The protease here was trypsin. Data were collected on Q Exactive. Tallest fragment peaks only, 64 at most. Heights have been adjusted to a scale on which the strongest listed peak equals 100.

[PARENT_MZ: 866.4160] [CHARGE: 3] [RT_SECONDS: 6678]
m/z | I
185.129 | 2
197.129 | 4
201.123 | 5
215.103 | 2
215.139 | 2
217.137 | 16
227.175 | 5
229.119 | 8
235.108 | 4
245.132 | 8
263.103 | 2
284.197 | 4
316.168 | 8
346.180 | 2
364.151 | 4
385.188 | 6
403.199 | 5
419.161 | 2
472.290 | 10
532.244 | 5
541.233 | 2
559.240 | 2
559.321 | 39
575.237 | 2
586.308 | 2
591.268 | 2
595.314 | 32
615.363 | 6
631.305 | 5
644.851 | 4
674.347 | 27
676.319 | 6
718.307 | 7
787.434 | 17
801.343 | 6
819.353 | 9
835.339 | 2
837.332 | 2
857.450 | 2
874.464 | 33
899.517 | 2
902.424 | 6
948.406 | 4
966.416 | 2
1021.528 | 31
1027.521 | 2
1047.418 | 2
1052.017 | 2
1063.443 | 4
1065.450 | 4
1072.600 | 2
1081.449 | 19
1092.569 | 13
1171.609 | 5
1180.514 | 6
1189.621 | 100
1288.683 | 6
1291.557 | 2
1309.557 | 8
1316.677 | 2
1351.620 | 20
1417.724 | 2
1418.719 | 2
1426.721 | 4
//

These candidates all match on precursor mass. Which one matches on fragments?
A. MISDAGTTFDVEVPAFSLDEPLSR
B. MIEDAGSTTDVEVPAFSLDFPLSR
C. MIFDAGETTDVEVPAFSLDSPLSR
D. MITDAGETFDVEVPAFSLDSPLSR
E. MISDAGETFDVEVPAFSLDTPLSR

Final answer: D, MITDAGETFDVEVPAFSLDSPLSR.

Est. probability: 0.99
Fragment assignments:
197.13 int(VP)
201.12 int(SL)
215.10 int(DV)
215.14 int(IT)
217.14 a(2)+
229.12 int(VE)
235.11 int(FS)
245.13 b(2)+
263.10 int(FD)
316.17 int(PAF)
346.18 b(3)+
364.15 int(TFD)
403.20 int(PAFS)
472.29 y(4)+
532.24 b(5)+
559.32 y(5)+
586.31 y(11)-H2O++
595.31 y(11)++
631.31 int(PAFSLD)
644.85 y(12)++
674.35 y(6)+
718.31 b(7)+
787.43 y(7)+
801.34 b(8)-H2O+
819.35 b(8)+
874.46 y(8)+
948.41 b(9)-H2O+
966.42 b(9)+
1021.53 y(9)+
1063.44 b(10)-H2O+
1081.45 b(10)+
1092.57 y(10)+
1171.61 y(11)-H2O+
1180.51 b(11)+
1189.62 y(11)+
1288.68 y(12)+
1291.56 b(12)-H2O+
1309.56 b(12)+
1417.72 y(13)+
1418.72 y(13)+ iso1